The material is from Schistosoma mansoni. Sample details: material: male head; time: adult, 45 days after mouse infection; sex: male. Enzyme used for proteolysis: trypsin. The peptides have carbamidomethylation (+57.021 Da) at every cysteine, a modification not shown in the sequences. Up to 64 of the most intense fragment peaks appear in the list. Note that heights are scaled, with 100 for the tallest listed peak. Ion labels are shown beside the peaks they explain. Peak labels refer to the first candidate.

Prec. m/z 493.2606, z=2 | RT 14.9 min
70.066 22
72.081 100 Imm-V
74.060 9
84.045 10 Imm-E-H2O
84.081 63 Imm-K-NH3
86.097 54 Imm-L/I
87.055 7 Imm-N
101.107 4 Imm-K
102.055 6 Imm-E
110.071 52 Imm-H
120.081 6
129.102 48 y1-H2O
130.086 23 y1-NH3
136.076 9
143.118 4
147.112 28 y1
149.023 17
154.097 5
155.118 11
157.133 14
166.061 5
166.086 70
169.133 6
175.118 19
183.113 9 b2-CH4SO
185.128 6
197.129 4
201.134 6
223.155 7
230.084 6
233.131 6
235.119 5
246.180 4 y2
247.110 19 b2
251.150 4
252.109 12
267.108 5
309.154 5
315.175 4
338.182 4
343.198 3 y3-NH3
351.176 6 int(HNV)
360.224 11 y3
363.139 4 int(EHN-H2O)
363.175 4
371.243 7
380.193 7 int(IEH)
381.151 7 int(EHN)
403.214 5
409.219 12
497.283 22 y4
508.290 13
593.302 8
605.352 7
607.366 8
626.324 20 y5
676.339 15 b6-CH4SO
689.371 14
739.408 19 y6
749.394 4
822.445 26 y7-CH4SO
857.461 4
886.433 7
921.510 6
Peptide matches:
- VM(+15.99)IEHNVK (confidence 0.99)
Bonds covered: 6 of 7
From protein: UDP-glucose 4-epimerase (G4VEM1)
Measured neutral mass: 984.507 Da
Residues whose order the peaks leave open: V1-M2